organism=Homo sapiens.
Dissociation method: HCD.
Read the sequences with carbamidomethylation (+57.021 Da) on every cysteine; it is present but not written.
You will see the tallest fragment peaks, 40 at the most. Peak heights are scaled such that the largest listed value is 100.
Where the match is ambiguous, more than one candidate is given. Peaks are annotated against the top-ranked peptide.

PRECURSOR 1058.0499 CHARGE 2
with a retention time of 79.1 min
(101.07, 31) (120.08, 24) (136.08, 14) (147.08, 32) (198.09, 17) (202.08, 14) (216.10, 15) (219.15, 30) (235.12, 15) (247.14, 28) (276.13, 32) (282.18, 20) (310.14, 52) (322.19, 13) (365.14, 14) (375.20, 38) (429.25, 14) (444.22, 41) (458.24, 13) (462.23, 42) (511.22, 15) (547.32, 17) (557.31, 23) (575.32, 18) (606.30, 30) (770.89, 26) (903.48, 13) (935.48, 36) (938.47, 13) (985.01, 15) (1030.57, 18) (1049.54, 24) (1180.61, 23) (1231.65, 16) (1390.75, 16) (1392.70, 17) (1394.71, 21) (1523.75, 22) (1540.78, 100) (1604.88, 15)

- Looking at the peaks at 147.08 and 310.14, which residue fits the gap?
  gap=163.06; residue=tyrosine (Y); residue mass=163.06

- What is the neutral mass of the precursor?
  The value is 2114.085 Da, the product of (m/z − 1.00728) and 2.

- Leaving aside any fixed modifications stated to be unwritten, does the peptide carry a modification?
  Negative.

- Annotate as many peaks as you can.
  147.08 (y1+), 310.14 (y2+), 511.22 (y4+), 935.48 (y8+), 1540.78 (y13+), 770.89 (y13++), 247.14 (b2+), 375.20 (b3+), 462.23 (b4+), 575.32 (b5+), 938.47 (b8+), 1180.61 (b10+), 1390.75 (b12+), 1604.88 (b14+), 903.48 (b16++), 985.01 (b17++), 1523.75 (y13-NH3+), 444.22 (b4-H2O+), 557.31 (b5-H2O+), 219.15 (a2+), 547.32 (a5+), 1049.54 (precursor-NH3++), 198.09 (QS-H2O internal), 202.08 (SN internal), 216.10 (QS internal), 235.12 (PH internal), 276.13 (FQ internal), 365.14 (SNY internal), 606.30 (PHENK internal), 101.07 (immonium Q), 120.08 (immonium F), 136.08 (immonium Y)

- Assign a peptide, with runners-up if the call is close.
  VFQSLPHENKPLTLSNYQ, probability 99%

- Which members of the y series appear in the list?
  y1, y2, y4, y8 and y13.

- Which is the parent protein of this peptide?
  Cystatin-B (CSTB, P04080), residues 69 to 86.

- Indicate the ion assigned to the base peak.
  m/z 1540.78 is labelled y13+, which refers to the last 13 residues (PHENKPLTLSNYQ), charge 1+.